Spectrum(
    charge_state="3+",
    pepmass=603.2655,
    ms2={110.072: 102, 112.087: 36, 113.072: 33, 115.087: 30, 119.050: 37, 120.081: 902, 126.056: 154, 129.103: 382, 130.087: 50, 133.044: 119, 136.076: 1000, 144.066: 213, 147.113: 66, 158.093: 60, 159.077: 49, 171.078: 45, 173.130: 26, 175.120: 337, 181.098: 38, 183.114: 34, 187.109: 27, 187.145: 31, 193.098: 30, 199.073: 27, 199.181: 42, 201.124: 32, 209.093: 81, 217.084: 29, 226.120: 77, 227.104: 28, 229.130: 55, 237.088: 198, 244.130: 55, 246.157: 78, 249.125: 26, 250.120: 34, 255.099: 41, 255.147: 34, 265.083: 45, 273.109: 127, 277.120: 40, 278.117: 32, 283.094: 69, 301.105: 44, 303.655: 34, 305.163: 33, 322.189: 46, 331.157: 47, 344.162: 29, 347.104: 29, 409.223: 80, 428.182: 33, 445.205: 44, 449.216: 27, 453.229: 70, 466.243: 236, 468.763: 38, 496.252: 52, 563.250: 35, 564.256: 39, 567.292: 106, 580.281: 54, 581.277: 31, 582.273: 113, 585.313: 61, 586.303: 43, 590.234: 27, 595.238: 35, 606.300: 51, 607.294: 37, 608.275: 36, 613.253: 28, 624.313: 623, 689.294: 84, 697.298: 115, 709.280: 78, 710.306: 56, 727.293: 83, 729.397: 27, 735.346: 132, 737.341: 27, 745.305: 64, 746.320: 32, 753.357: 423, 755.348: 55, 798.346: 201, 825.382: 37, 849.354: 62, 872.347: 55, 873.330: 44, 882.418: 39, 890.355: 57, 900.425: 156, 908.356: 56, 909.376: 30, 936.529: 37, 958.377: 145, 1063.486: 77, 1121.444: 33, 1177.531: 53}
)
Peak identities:
112.087: imm. R-NH3
120.081: imm. F
136.076: imm. Y
144.066: a1
158.093: y1-NH3
159.077: int GT
175.120: y1
199.073: int ES-H2O
217.084: int ES
229.130: y2-NH3
244.130: int DK
246.157: y2
249.125: int FE-CO
250.120: int NY-CO
273.109: a2
277.120: int FE
278.117: int NY
283.094: b2-H2O
301.105: b2
303.655: y6-H2O^2
409.223: y3
445.205: int SDKN
449.216: y4-NH3
466.243: y4
567.292: y5
606.300: y6-H2O
613.253: b5-H2O
624.313: y6
727.293: b6-H2O
735.346: y7-H2O
745.305: b6
753.357: y7
882.418: y8-H2O
890.355: b7-H2O
900.425: y8
1063.486: y9
1177.531: y10
Match: (+42.01)-EESDKNYFEGTGYAR
Certainty: 85%
Calculated monoisotopic mass: 1806.7697 Da | Mass error: +2.8 ppm | Backbone bonds with an ion: 11 of 14 | Precursor neutral mass: 1806.775 Da | Residues the ladder does not order: E1-E2, S3-K5

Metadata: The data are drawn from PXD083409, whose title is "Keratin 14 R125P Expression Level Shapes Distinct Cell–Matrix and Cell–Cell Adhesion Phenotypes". The analysed material came from Homo sapiens. Recorded for this sample: material: integrin adhesion complexes from keratinocytes; time: 72 h culture; extract: DTBP-crosslinked integrin adhesion complex isolation, in-gel trypsin digestion. Digestion was done with trypsin. Instrument | Q Exactive HF.